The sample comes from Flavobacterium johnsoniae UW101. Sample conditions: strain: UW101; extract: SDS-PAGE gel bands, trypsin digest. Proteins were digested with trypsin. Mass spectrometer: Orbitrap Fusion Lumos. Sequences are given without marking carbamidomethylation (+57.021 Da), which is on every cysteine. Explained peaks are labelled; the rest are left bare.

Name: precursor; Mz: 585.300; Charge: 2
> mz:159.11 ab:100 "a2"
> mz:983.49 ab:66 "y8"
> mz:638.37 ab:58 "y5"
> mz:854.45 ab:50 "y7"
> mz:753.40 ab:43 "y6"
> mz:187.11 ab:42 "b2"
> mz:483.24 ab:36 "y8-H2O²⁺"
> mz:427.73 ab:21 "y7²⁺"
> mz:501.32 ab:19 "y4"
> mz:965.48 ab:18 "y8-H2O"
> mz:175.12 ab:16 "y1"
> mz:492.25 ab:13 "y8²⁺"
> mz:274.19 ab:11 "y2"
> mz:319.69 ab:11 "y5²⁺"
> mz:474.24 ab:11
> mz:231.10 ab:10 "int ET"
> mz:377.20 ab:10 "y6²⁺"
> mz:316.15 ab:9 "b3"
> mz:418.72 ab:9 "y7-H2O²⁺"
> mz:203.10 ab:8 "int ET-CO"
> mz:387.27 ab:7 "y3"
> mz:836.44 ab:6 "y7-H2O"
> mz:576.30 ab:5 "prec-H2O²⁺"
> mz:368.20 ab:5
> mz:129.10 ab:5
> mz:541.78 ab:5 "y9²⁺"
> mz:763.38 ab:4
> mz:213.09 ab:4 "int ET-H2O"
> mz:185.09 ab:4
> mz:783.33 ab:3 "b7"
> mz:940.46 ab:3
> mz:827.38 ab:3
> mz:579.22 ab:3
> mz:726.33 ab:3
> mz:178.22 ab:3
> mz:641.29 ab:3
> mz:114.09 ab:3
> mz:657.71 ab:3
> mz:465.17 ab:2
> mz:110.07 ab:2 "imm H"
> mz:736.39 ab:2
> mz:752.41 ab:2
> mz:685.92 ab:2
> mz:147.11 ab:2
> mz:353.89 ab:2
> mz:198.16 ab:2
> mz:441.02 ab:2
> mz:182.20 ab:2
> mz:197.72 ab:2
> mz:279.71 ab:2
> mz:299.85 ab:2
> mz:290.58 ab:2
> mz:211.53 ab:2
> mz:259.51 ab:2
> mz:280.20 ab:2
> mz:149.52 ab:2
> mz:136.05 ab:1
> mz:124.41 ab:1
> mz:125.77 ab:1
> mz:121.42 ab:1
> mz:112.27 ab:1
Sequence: SVETN[Deamidated]HNIVR
Chance of being right: 99%
Chemical formula: C48H80N16O18; Calculated monoisotopic mass: 1168.5837 Da; Matched intensity: 87%; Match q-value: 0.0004; Protein: Glyoxalase/bleomycin resistance protein/dioxygenase (Fjoh_3191, A5FF04); Observed mass: 1168.585 Da; Order not shown by the fragments: none